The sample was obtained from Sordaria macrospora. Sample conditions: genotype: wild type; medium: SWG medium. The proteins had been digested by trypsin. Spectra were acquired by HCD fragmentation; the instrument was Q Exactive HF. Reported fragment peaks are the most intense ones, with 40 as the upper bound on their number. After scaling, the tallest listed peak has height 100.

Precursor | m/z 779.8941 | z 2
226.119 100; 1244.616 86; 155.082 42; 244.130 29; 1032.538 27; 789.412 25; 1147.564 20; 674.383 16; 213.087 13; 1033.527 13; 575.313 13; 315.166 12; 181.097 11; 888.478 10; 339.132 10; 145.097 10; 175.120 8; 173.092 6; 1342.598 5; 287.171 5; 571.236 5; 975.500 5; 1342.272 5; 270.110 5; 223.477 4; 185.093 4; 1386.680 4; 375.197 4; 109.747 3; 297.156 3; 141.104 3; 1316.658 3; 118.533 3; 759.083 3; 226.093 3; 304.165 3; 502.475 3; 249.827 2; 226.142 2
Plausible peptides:
1) ATAAPDGSVDVSLAER 0.99
Calculated monoisotopic mass: 1557.7635 Da | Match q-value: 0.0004 | Protein match: Ankyrin repeat protein nuc-2 (SMACR_06722, A0A8S8ZSB0) | Protein positions: 251-266 | Taxon: Sordaria macrospora
Ions assigned: {"226.12": "b3-H2O", "1244.62": "y12", "155.08": "b2-H2O", "244.13": "b3", "1032.54": "y10", "789.41": "y7", "1147.56": "y11", "674.38": "y6", "213.09": "PD internal", "575.31": "y5", "315.17": "b4", "888.48": "y8", "145.10": "a2", "175.12": "y1", "173.09": "b2", "287.17": "a4", "571.24": "PDGSVD internal", "975.50": "y9", "270.11": "PDG internal", "185.09": "PD-CO internal", "1386.68": "y14", "375.20": "y3", "297.16": "b4-H2O", "304.17": "y2"}